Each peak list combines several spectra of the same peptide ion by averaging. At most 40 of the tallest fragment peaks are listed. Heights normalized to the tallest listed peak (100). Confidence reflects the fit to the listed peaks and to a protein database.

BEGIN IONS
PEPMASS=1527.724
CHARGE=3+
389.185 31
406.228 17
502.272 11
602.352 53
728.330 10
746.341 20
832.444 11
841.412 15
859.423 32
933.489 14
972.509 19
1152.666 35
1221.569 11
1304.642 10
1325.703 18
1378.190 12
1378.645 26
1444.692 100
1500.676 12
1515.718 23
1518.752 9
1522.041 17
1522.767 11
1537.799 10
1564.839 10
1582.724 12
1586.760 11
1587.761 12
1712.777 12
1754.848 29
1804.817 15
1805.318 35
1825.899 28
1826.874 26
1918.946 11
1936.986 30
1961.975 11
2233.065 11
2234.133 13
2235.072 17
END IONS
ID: SAMVLEDLIGQFLYGSKGDDNKN(+0.98)SGDAPAAAPGNNETTEPVGTTK
Assignment confidence: low, 45%
Lower-ranked matches: SAMVLEDLIGQFLYGSKGDDN(+0.98)KNSGDAPAAAPGNNETTEPVGTTK (low, 45%)
These differ only in where the modification sits.
Protein: Intermembrane phospholipid transport system binding protein MlaD (mlaD, P64604) | Taxon: Escherichia coli
Peak annotations, assuming the first: y4 = 406.228, y6 = 602.352, y8 = 832.444, y9 = 933.489, y14 = 1444.692, y15 = 1515.718, y16 = 1586.760, y18 = 1754.848, y19 = 1825.899, y25 2+ = 1221.569, y32 2+ = 1582.724, y34 2+ = 1712.777, y36 2+ = 1805.318, b4 = 389.185, b5 = 502.272, b7 = 746.341, b8 = 859.423, b9 = 972.509, b12 = 1304.642, b26 2+ = 1378.645, b7-H2O = 728.330, b8-H2O = 841.412, prec-NH3 3+ = 1522.041, y16 iso1 = 1587.761, y19 iso1 = 1826.874

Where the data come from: Sample organism: Escherichia coli. Fragmentation mode: HCD.